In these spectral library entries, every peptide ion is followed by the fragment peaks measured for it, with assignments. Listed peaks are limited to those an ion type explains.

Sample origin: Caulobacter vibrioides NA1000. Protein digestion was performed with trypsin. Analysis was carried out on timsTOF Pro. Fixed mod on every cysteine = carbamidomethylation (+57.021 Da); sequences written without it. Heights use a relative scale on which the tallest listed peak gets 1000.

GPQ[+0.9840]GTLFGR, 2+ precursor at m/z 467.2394
284.123 (119) [b3] 341.148 (108) [b4] 379.203 (146) [y3] 438.731 (119) [y8++] 492.295 (58) [y4] 650.365 (1000) [y6]
761.380 (46) [y7-H2O] 779.406 (434) [y7]
Est. probability: 0.99

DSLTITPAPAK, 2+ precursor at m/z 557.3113
298.138 (231) [b3-H2O] 315.207 (212) [y3] 316.150 (90) [b3] 399.187 (672) [b4-H2O] 417.198 (330) [b4] 447.276 (88) [y9-H2O++]
483.297 (594) [y5] 491.290 (56) [y10-NH3++] 512.268 (216) [b5-H2O] 548.308 (137) [precursor-H2O++] 567.306 (66) [y6-NH3] 584.342 (925) [y6]
679.412 (157) [y7-H2O] 697.430 (790) [y7] 798.472 (1000) [y8] 911.554 (135) [y9]
Est. probability: 0.99